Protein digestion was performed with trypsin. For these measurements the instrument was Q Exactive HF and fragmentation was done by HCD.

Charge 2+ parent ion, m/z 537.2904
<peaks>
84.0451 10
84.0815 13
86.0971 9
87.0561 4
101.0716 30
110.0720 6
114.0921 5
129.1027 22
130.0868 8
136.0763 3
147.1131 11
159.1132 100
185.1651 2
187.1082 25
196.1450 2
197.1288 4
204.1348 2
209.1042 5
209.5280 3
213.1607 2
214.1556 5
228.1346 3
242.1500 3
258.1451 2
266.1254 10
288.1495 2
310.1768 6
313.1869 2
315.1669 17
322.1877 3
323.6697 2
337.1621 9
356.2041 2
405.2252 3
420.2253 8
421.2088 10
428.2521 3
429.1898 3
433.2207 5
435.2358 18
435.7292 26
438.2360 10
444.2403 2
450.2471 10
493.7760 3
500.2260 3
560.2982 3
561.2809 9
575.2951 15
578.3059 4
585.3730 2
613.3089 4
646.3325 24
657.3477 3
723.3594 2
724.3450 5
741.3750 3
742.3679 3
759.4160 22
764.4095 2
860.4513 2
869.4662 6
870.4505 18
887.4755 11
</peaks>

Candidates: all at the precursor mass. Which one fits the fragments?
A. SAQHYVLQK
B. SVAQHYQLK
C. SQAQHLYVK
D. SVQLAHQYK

Option: D; peptide: SVQLAHQYK.

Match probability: 99%
Ions assigned: 84.0451 = imm(Q-NH3) | 84.0815 = imm(K-NH3) | 86.0971 = imm(L/I) | 101.0716 = imm(Q) | 110.0720 = imm(H) | 129.1027 = y1-H2O | 130.0868 = y1-NH3 | 136.0763 = imm(Y) | 147.1131 = y1 | 159.1132 = a2 | 187.1082 = b2 | 209.1042 = internal AH | 214.1556 = internal QL-CO | 228.1346 = internal VQ | 242.1500 = internal QL | 266.1254 = internal HQ | 288.1495 = y4++ | 310.1768 = y2 | 313.1869 = internal QLA | 315.1669 = b3 | 322.1877 = internal LAH | 323.6697 = y5++ | 337.1621 = internal AHQ | 420.2253 = y3-H2O | 421.2088 = y3-NH3 | 428.2521 = b4 | 429.1898 = internal HQY | 435.7292 = y7-NH3++ | 438.2360 = y3 | 444.2403 = y7++ | 450.2471 = internal QLAH | 493.7760 = y8++ | 500.2260 = internal AHQY | 575.2951 = y4 | 646.3325 = y5 | 759.4160 = y6 | 764.4095 = b7 | 870.4505 = y7-NH3 | 887.4755 = y7